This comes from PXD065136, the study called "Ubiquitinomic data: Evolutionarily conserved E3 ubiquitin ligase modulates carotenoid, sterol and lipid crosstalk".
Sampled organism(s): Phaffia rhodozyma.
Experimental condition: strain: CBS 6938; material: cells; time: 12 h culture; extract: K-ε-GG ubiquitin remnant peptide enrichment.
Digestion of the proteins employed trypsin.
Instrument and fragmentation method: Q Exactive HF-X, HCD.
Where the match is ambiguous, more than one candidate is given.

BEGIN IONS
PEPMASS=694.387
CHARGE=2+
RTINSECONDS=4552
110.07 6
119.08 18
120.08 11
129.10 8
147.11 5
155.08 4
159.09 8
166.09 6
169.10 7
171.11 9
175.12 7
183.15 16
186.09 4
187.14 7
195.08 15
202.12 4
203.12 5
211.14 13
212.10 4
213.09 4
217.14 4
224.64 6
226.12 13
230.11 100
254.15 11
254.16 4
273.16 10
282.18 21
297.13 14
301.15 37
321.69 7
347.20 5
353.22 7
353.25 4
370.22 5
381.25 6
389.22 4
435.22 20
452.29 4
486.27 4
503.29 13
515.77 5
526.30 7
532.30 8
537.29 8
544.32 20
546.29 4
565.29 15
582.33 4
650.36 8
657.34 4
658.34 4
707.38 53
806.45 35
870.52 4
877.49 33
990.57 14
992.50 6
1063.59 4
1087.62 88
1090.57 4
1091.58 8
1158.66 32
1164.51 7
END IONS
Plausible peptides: {"TQAPLAVGFGVATR": "99%"}
Theoretical neutral mass: 1386.7619 Da | Bonds covered: 10 of 13 | Residues the ladder does not order: T1-Q2, G10-V11, A12-T13
Peaks accounted for: 120.08: imm. F | 169.10: internal AP | 171.11: internal AV | 175.12: y1 | 183.15: internal PL-CO | 202.12: a2 | 211.14: internal PL | 212.10: b2-H2O | 213.09: b2-NH3 | 230.11: b2 | 282.18: internal APL | 301.15: b3 | 347.20: y3 | 353.22: internal APLA | 381.25: internal PLAV | 486.27: y5-NH3 | 503.29: y5 | 544.32: y11^2 | 582.33: b6 | 650.36: y6 | 707.38: y7 | 806.45: y8 | 877.49: y9 | 990.57: y10 | 1087.62: y11 | 1158.66: y12